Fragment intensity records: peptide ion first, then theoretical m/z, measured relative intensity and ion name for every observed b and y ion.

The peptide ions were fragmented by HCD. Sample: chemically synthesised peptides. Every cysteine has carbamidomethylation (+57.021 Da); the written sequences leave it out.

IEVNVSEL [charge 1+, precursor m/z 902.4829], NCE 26
555.3137,999 [b5]
456.2453,919 [b4]
243.1339,350 [b2]
771.3883,310 [b7]
342.2024,250 [b3]
642.3457,240 [b6]
348.1765,170 [y3]
660.3563,170 [y6]
561.2878,160 [y5]
447.2449,80 [y4]
261.1445,20 [y2]

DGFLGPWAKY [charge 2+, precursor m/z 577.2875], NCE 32
721.3668,999 [y6]
320.1241,879 [b3]
834.4509,549 [y7]
310.1761,420 [y2]
664.3453,340 [y5]
381.2133,270 [y3]
182.0812,130 [y1]
173.0557,110 [b2]
332.6763,90 [y5²⁺]
567.2925,80 [y4]
490.2296,40 [b5]
844.3988,40 [b8]
981.5193,40 [y8]
361.1870,30 [y6²⁺]
433.2082,30 [b4]
417.7291,20 [y7²⁺]
773.3617,10 [b7]

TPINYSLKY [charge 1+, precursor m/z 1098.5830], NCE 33
426.2347,999 [b4]
589.2980,799 [b5]
676.3301,440 [b6]
310.1761,420 [y2]
787.3985,370 [y6]
312.1918,360 [b3]
789.4141,350 [b7]
673.3555,330 [y5]
997.5353,260 [y8]
510.2922,230 [y4]
199.1077,220 [b2]

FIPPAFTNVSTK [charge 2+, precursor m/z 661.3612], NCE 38
964.5098,999 [y9]
796.4199,909 [y7]
531.2849,859 [y10²⁺]
867.4570,859 [y8]
482.7585,779 [y9²⁺]
335.1925,490 [y3]
649.3515,460 [y6]
147.1128,450 [y1]
248.1605,360 [y2]
1061.5626,310 [y10]
548.3038,250 [y5]
261.1598,160 [b2]
434.2609,160 [y4]

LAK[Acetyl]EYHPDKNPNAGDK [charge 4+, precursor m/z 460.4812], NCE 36
601.2940,999 [y6]
1055.5116,490 [y10]
390.1983,410 [y4]
147.1128,360 [y1]
528.2595,320 [y10²⁺]
319.1612,250 [y3]
715.3369,230 [y7]
504.2412,210 [y5]
742.8419,180 [y13²⁺]
185.1284,160 [b2]
262.1397,140 [y2]
301.1506,130 [y6²⁺]
843.4319,130 [y8]
596.7889,110 [y11²⁺]
355.2340,100 [b3]
552.2655,100 [y14³⁺]
958.4589,100 [y9]
422.2196,50 [y8²⁺]
678.3206,50 [y12²⁺]
827.8947,50 [y14²⁺]
479.7331,40 [y9²⁺]
484.2766,40 [b4]
352.5087,20 [y10³⁺]
358.1721,20 [y7²⁺]
619.8118,20 [b10²⁺]
784.3988,20 [b6]

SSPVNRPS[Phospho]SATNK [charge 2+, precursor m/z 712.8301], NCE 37
261.1557,999 [y2]
147.1128,749 [y1]
641.3365,689 [b6]
362.2034,440 [y3]
175.0713,360 [b2]
625.7981,330 [y11²⁺]
520.2725,220 [y5]
433.2405,180 [y4]
1250.5889,130 [y11]
371.1925,110 [b4]